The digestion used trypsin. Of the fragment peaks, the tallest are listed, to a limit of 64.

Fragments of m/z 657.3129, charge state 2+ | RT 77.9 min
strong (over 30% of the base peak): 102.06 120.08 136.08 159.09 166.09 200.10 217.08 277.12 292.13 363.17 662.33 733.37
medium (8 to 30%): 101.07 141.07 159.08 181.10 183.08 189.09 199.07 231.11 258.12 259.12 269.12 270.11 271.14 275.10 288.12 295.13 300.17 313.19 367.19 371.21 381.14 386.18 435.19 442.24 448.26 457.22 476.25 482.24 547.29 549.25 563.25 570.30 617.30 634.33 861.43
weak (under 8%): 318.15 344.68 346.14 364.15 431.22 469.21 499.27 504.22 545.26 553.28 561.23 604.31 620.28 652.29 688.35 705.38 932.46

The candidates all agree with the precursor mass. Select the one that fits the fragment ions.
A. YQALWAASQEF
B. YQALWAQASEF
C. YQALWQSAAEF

B: YQALWAQASEF. Count of matched b and y ions: 8 for A, 10 for B and 7 for C.

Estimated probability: 0.99
Fragment annotation:
166.09 → y1+
295.13 → y2+
652.29 → y6+
292.13 → b2+
363.17 → b3+
476.25 → b4+
662.33 → b5+
733.37 → b6+
861.43 → b7+
932.46 → b8+
277.12 → y2-H2O+
364.15 → y3-H2O+
435.19 → y4-H2O+
563.25 → y5-H2O+
275.10 → b2-NH3+
346.14 → b3-NH3+
448.26 → a4+
634.33 → a5+
705.38 → a6+
141.07 → int AS-H2O
159.08 → int AS
189.09 → int SE-CO
199.07 → int SE-H2O
200.10 → int QA
217.08 → int SE
258.12 → int WA
270.11 → int ASE-H2O
271.14 → int AQA
288.12 → int ASE
300.17 → int LW
313.19 → int QAL
371.21 → int ALW
386.18 → int WAQ
442.24 → int ALWA
457.22 → int WAQA
499.27 → int QALW
101.07 → Imm-Q
102.06 → Imm-E
120.08 → Imm-F
136.08 → Imm-Y
159.09 → Imm-W